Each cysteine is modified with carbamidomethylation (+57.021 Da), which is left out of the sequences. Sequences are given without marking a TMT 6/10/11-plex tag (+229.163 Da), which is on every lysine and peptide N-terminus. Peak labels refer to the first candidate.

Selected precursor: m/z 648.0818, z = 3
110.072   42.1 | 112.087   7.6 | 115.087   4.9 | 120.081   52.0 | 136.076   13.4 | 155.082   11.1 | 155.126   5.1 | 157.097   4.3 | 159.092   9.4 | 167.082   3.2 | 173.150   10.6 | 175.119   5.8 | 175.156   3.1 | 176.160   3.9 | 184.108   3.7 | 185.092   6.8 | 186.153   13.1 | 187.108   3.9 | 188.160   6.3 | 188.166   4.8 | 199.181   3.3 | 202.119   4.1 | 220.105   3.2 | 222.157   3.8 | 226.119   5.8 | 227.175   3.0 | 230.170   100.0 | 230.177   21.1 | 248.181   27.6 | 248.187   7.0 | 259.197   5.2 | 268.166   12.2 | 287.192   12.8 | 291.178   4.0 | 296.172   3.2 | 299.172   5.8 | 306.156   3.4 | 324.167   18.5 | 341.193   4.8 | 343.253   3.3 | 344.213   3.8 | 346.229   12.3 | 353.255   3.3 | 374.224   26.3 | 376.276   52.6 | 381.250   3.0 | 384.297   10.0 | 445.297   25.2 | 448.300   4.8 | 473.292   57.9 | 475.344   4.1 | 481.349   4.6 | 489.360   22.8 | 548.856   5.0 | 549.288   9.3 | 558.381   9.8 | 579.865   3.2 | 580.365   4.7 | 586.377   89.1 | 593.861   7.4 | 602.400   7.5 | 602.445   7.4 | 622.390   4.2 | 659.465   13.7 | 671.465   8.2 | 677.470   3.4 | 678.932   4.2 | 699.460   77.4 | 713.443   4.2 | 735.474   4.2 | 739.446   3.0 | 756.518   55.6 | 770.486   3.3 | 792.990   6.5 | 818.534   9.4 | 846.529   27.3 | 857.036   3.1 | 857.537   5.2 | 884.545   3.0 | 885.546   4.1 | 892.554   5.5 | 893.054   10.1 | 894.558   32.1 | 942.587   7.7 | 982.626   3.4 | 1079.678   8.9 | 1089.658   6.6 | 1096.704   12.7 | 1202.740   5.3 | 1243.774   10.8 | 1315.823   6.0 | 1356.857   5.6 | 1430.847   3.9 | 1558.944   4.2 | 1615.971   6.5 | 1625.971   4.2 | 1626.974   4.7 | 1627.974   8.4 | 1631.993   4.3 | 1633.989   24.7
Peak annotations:
- y1, 376.276
- y2, 489.360
- y3, 602.445
- y4, 659.465
- y5, 756.518
- y8, 1096.704
- y8^2+, 548.856
- y9, 1243.774
- y9^2+, 622.390
- y10, 1356.857
- y10^2+, 678.932
- y11^2+, 735.474
- b1, 287.192
- b2, 374.224
- b3, 473.292
- b4, 586.377
- b5, 699.460
- b6, 846.529
- b9^2+, 593.861
- y6-NH3^2+, 448.300
- y7-NH3, 982.626
- y8-NH3, 1079.678
- a1, 259.197
- a2, 346.229
- a3, 445.297
- a4, 558.381
- a5, 671.465
- a6, 818.534
- internal PG, 155.082
- internal PS-CO, 157.097
- internal PS-H2O, 167.082
- internal PS, 185.092
- internal SV, 187.108
- internal LL-CO, 199.181
- internal LL, 227.175
- internal PGL, 268.166
- internal PSR, 341.193
- internal PGLL, 381.250
- R-NH3 immonium, 112.087
- F immonium, 120.081
- intact tag, 230.170
What it could be:
1. GSVLLFPSRPGLLK (confidence 0.99)
PTMs: only the fixed ones
Formula: C86[13C]8H158N20[15N]2O21
Monoisotopic mass: 1941.2181 Da
Matched intensity: 64%
From protein: tRNA (34-2'-O)-methyltransferase regulator WDR6 (WDR6, Q9NNW5)
Precursor neutral mass: 1941.224 Da
Order not fixed by the main ion series: P7-R9

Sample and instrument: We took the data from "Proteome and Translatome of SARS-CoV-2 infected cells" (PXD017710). The sample was taken from Homo sapiens. Experimental condition: run type: fraction series; material: cells; fraction: 8. Cleaved with trypsin. The instrument in this experiment was Q Exactive HF; ions were fragmented by HCD.